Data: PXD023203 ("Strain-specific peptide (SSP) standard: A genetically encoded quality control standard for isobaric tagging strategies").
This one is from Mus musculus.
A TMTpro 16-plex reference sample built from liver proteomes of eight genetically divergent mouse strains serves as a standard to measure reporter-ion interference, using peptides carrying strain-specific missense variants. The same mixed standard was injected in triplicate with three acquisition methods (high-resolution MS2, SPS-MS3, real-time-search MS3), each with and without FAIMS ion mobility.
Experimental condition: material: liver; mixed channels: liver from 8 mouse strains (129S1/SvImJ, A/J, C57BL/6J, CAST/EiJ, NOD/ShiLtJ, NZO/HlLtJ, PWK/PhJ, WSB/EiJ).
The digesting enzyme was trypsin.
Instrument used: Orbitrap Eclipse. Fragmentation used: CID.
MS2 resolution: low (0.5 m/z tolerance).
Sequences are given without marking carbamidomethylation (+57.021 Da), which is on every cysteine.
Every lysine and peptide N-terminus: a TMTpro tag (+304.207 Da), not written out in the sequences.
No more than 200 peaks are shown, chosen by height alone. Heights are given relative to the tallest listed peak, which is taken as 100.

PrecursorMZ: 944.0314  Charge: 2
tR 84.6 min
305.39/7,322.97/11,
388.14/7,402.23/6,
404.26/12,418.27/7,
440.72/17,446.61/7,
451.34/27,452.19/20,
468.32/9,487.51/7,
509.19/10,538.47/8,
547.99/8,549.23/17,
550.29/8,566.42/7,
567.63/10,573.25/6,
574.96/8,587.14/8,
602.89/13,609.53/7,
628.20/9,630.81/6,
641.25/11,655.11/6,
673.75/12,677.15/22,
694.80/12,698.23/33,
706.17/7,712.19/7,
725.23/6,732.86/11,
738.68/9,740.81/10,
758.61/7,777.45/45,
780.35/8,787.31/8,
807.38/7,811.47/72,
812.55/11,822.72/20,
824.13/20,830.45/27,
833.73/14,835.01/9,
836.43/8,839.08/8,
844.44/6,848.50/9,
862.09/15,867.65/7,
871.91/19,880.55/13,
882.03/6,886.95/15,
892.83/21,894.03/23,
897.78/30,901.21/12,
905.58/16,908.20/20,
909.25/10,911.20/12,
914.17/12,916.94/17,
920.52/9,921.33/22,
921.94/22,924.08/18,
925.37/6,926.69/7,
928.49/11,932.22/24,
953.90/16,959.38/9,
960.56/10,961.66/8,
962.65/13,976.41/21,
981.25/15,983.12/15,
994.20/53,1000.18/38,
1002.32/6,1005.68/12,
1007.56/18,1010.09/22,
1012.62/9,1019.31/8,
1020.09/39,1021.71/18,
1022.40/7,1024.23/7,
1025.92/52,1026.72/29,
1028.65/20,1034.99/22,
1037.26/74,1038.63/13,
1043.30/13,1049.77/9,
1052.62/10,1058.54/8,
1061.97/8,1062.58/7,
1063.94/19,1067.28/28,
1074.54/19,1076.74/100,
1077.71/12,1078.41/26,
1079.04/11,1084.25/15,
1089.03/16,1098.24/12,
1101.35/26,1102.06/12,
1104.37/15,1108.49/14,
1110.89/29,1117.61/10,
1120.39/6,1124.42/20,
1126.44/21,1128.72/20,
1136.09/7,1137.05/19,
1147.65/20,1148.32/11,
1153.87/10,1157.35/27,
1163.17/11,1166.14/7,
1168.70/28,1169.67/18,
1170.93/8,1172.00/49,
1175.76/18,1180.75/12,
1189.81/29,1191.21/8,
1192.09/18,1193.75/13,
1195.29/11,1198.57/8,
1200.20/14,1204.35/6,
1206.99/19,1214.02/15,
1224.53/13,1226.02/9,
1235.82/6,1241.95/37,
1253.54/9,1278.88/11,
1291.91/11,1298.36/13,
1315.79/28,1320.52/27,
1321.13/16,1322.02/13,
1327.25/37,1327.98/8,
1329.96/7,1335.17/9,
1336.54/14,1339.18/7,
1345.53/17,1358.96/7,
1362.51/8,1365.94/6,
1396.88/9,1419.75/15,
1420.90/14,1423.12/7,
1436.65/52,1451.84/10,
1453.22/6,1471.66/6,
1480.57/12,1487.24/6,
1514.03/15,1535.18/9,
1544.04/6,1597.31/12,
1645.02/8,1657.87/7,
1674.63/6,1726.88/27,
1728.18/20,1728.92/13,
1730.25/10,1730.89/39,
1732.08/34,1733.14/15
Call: YVMLPVADQDK - 99%
Mods: only the fixed ones | Calculated monoisotopic mass: 1886.0469 Da | Backbone bonds with an ion: 8 of 10 | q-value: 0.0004 | Organism: Mus musculus
Peak annotations: 451.34 [y1+] | 566.42 [y2+] | 880.55 [y5+] | 1076.74 [y7+] | 1189.81 [y8+] | 1320.52 [y9+] | 1419.75 [y10+] | 468.32 [b1+] | 698.23 [b3+] | 811.47 [b4+] | 1007.56 [b6+] | 1193.75 [b8+] | 1436.65 [b10+] | 1058.54 [y7-H2O+] | 549.23 [b2-H2O+ or y2-NH3+] | 812.55 [b4+ 13C] | 1077.71 [y7+ 13C] | 1420.90 [y10+ 13C]